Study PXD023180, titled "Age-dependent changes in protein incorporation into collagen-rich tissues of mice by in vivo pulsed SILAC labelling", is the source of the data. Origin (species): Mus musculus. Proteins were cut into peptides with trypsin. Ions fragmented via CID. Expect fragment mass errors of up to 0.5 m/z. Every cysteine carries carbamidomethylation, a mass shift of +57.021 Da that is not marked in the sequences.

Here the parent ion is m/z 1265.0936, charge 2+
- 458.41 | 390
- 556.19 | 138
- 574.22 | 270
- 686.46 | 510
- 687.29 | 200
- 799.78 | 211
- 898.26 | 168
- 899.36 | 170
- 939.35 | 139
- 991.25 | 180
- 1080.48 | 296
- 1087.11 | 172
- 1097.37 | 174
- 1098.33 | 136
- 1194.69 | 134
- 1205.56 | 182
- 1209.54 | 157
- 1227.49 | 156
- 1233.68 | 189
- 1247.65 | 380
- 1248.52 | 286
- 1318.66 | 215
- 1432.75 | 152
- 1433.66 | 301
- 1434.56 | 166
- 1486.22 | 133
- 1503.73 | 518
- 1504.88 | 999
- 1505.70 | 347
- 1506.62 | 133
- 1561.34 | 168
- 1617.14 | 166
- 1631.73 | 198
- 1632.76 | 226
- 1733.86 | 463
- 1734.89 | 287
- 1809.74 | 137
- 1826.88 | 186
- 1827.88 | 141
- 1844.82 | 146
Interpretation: ELDEYFTQANDQM(ox)EIIDGLIR (confidence 0.90)
Modifications: oxidation on M13
Chemical formula: C109H169N27O40S
Mass error: -0.6 ppm
Cleavages seen: 7 of 20
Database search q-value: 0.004
Protein match: Desmoplakin (Dsp, E9Q557)
Residues: 118-138
Organism: Mus musculus
Measured neutral mass: 2528.173 Da
Explained peaks:
* 458.41 = y4
* 686.46 = y6
* 799.78 = y7
* 1318.66 = y11
* 1432.75 = y12
* 1503.73 = y13
* 1631.73 = y14
* 898.26 = b7
* 1097.37 = b9
* 556.19 = y5-NH3
* 1080.48 = b9-NH3
* 687.29 = y6 13C
* 1098.33 = b9 13C
* 1632.76 = y14 13C